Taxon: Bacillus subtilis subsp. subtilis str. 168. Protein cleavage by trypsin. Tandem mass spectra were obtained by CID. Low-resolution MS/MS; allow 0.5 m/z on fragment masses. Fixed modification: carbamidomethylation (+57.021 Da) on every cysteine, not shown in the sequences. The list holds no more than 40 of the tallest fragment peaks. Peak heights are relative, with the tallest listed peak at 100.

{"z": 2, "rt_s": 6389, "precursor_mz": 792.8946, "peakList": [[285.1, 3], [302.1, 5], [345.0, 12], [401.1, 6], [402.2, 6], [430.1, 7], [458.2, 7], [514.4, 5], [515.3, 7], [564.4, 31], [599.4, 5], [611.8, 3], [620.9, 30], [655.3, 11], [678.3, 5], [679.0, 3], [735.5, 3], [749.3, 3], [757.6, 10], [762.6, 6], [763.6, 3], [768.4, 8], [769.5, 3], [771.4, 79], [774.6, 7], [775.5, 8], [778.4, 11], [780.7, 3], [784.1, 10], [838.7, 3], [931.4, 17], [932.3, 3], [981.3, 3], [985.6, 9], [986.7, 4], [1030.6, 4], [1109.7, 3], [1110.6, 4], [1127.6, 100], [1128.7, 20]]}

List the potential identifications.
{"[Carbamyl]-WDIPVYLHQNEK": "fairly high"}

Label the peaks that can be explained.
y(9) = 1127.6, y(9)²⁺ = 564.4, y(10)²⁺ = 620.9, y(9) isotope = 1128.7, y(7) = 931.4, b(2) = 345.0, y(5) = 655.3, p-H2O²⁺ = 784.1, y(6) = 768.4, a(3) = 430.1, b(3) = 458.2, y(11)²⁺ = 678.3, y(9)-NH3 = 1110.6, y(8) = 1030.6, y(7) isotope = 932.3, y(6) isotope = 769.5

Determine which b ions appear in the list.
b2 and b3.

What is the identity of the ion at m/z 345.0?
That's b(2) at m/z 345.0, in other words the first 2 residues (WD), charge 1+.